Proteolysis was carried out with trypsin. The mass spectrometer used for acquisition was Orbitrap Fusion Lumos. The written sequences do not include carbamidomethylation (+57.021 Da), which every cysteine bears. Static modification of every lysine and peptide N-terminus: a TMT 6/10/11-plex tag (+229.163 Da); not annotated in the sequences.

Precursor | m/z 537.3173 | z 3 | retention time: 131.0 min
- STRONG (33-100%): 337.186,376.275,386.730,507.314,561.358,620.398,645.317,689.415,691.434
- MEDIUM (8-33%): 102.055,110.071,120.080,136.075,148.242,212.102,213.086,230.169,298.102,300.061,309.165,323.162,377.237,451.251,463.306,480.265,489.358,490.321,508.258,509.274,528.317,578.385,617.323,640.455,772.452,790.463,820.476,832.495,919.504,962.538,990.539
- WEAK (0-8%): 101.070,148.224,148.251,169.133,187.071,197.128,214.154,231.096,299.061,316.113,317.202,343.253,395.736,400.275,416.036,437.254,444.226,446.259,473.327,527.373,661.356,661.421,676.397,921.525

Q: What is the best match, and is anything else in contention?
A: FLAQTEALMK
Confidence: 0.99

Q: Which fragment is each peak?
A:
376.275 y1
507.314 y2
620.398 y3
691.434 y4
820.476 y5
921.525 y6
377.237 b1
490.321 b2
561.358 b3
689.415 b4
790.463 b5
919.504 b6
990.539 b7
772.452 b5-H2O
661.421 a4
213.086 int. TE-H2O
231.096 int. TE
101.070 imm(Q)
102.055 imm(E)
120.080 imm(F)
230.169 intact tag

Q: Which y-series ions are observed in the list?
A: y1, y2, y3, y4, y5 and y6.